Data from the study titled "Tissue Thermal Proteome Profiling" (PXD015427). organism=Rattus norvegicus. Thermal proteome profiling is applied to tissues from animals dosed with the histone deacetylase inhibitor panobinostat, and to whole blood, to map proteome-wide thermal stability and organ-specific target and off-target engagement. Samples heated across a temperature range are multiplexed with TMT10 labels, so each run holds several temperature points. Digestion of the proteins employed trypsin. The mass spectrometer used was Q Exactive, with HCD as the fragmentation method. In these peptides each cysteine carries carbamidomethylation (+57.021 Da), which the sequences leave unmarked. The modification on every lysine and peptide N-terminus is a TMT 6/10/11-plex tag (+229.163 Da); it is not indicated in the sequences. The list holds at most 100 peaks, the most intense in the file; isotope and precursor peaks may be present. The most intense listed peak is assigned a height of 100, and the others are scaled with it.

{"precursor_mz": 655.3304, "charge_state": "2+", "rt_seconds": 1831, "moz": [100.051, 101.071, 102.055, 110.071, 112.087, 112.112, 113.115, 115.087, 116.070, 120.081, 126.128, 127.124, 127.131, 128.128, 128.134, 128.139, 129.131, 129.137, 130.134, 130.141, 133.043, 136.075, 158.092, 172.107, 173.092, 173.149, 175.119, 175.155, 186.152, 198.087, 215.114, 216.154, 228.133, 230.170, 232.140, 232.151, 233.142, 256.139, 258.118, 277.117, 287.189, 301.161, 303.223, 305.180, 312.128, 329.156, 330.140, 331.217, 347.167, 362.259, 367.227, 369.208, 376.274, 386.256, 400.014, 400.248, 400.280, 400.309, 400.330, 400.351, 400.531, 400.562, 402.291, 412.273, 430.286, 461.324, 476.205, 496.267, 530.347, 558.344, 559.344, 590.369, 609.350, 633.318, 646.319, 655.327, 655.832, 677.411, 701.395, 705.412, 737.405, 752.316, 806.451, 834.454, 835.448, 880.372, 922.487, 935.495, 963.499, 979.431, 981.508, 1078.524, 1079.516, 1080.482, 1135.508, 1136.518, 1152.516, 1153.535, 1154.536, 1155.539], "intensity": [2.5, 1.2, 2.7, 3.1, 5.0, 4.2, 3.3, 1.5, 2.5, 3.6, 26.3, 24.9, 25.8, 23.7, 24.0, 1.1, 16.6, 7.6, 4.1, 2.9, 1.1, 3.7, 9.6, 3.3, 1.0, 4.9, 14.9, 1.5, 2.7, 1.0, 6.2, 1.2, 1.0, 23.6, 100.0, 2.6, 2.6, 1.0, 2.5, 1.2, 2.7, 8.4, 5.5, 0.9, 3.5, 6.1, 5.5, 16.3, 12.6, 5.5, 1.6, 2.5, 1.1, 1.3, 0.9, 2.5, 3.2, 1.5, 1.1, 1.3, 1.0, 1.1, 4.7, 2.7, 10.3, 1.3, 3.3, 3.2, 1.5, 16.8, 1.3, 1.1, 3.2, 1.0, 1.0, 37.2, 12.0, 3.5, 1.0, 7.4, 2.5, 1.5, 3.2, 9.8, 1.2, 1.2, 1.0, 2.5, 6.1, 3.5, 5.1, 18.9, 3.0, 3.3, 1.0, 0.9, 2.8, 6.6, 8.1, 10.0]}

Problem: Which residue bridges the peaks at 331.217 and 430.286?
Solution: The gap comes to 99.069. The residue that fits is valine (V), residue mass 99.068.

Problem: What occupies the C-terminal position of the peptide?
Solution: Arginine [R].

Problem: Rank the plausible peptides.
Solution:
  TVQFEEN[+0.9840]GR (0.99)

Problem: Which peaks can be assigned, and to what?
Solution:
| m/z | ion |
|---|---|
| 101.071 | imm Q |
| 102.055 | imm E |
| 112.087 | imm R-NH3 |
| 120.081 | imm F |
| 126.128 | tag reporter |
| 127.124 | tag reporter |
| 127.131 | tag reporter |
| 128.128 | tag reporter |
| 128.134 | tag reporter |
| 128.139 | tag reporter |
| 129.131 | tag reporter |
| 129.137 | tag reporter |
| 130.134 | tag reporter |
| 130.141 | tag reporter |
| 158.092 | y1-NH3 |
| 175.119 | y1 |
| 215.114 | y2-NH3 |
| 228.133 | VQ internal |
| 230.170 | intact tag |
| 232.140 | y2 |
| 233.142 | y2 isotope |
| 277.117 | FE internal |
| 303.223 | a1 |
| 329.156 | y3-H2O |
| 330.140 | y3-NH3 |
| 331.217 | b1 |
| 347.167 | y3 |
| 402.291 | a2 |
| 412.273 | b2-H2O |
| 430.286 | b2 |
| 476.205 | y4 |
| 530.347 | a3 |
| 558.344 | b3 |
| 559.344 | b3 isotope |
| 655.327 | prec++ |
| 655.832 | prec++ isotope |
| 705.412 | b4 |
| 752.316 | y6 |
| 834.454 | b5 |
| 880.372 | y7 |
| 963.499 | b6 |
| 1078.524 | b7 |

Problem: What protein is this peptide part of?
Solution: T-complex protein 1 subunit gamma (Cct3, Q6P502), residues 182 to 190.

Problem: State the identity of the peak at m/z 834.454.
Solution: m/z: 834.454 | Ion: b5 | Description: the first 5 residues (TVQFE), charge 1+

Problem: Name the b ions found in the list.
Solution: b1, b2, b3, b4, b5, b6 and b7.